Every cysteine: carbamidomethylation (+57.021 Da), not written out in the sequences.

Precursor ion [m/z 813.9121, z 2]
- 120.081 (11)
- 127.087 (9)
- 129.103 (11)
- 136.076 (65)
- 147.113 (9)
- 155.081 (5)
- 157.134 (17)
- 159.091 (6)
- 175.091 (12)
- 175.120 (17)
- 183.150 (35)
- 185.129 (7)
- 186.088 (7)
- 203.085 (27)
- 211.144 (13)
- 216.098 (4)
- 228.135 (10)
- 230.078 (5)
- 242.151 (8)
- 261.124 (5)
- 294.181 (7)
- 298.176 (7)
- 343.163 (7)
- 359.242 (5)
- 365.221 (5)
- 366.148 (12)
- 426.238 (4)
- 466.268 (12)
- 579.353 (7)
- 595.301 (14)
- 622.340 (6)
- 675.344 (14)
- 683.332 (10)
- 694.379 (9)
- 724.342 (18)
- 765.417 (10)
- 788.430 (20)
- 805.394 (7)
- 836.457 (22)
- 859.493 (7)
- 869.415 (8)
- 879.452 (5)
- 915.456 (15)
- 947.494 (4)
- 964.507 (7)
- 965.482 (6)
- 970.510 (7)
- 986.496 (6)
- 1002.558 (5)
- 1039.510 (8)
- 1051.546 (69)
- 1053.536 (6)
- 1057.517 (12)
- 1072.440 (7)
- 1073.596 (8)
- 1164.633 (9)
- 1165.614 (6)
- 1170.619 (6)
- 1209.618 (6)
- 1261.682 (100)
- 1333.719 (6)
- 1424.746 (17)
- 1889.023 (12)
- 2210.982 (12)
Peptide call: MAYPISQAADITAFK (0.99)
Molecular formula: C74H115N17O22S
Calculated mass: 1625.8123 Da
Mass error: -1.6 ppm
Bonds covered: 13 of 14
Precursor neutral mass: 1625.810 Da
Peptide ends: one end was not made by the enzyme
Residues whose order the peaks leave open: M1-A2
Interpreted peaks: 147.113 is y1, 294.181 is y2, 365.221 is y3, 466.268 is y4, 579.353 is y5, 694.379 is y6, 765.417 is y7, 836.457 is y8, 964.507 is y9, 1051.546 is y10, 1164.633 is y11, 1261.682 is y12, 1424.746 is y13, 203.085 is b2, 366.148 is b3, 129.103 is y1-18, 947.494 is y9-17, 622.340 is y12-18^2, 175.091 is a2, 805.394 is prec-17^2, 183.150 is internal PI-28, 211.144 is internal PI, 216.098 is internal SQ, 261.124 is internal YP, 298.176 is internal PIS, 426.238 is internal PISQ, 120.081 is imm F, 136.076 is imm Y

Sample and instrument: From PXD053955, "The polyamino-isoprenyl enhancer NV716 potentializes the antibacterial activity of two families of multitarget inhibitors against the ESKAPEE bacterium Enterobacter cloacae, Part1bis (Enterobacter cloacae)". Organism of origin: Enterobacter cloacae. The sample: strain: ATCC 23355; material: cell lysate; extract: streptavidin enrichment of click-labelled proteins. The proteins underwent trypsin digestion. The instrument in this experiment was Q Exactive Plus. Fragments with a clear isotope pattern were recalculated as singly charged ions.